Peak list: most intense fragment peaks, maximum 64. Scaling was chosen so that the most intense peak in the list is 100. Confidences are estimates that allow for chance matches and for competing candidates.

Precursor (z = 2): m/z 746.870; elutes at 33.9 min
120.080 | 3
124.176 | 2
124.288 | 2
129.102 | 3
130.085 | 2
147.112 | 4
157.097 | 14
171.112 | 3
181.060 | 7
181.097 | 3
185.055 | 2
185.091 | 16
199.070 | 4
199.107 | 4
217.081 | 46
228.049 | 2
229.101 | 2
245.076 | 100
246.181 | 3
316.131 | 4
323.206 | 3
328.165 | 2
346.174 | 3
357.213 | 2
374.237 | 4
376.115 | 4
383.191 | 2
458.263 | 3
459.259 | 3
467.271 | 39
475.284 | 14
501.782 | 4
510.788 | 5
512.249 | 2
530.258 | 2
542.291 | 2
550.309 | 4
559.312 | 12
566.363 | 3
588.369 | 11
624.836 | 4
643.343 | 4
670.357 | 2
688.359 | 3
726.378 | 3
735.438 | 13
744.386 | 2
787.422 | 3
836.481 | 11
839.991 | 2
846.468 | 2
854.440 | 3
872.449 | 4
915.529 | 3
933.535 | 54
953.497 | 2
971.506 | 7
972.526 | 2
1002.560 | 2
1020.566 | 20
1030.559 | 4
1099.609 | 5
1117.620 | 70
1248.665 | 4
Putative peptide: DEMPSPTFLTQVK (prob. 99%)
Modifications: none; Elemental formula: C66H105N15O22S; Monoisotopic mass: 1491.7279 Da; Matched intensity: 89%; Backbone bonds with an ion: 11 of 12; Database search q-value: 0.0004; Protein: Apolipoprotein C-II (APOC2, P02655); Protein positions: 29-41; Species: Homo sapiens; Observed mass: 1491.725 Da; Termini: one end was not made by the enzyme
Peak annotations: 120.080 -> Imm-F | 129.102 -> y1-H2O | 130.085 -> y1-NH3 | 147.112 -> y1 | 157.097 -> int. PS-CO | 171.112 -> int. PT-CO | 181.097 -> int. PT-H2O | 185.091 -> int. PS | 199.107 -> int. PT | 217.081 -> a2 | 229.101 -> int. MP | 245.076 -> b2 | 246.181 -> y2 | 316.131 -> int. MPS | 328.165 -> int. PTF-H2O | 346.174 -> int. PTF | 357.213 -> y3-NH3 | 374.237 -> y3 | 376.115 -> b3 | 383.191 -> int. PSPT | 458.263 -> y4-NH3 | 459.259 -> int. PTFL | 467.271 -> y8++ | 475.284 -> y4 | 501.782 -> y9-H2O++ | 510.788 -> y9++ | 530.258 -> int. PSPTF | 550.309 -> y10-H2O++ | 559.312 -> y10++ | 588.369 -> y5 | 624.836 -> y11++ | 643.343 -> int. PSPTFL | 688.359 -> int. PTFLTQ | 735.438 -> y6 | 836.481 -> y7 | 915.529 -> y8-H2O | 933.535 -> y8 | 1002.560 -> y9-H2O | 1020.566 -> y9 | 1099.609 -> y10-H2O | 1117.620 -> y10 | 1248.665 -> y11

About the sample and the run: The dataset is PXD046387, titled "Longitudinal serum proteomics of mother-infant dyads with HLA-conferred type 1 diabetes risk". Sample from Homo sapiens. Experimental condition: material: serum; clinical group: HLA-conferred type 1 diabetes risk; time: time of delivery. The proteins underwent trypsin digestion. Instrument: Q Exactive HF; fragmentation: HCD.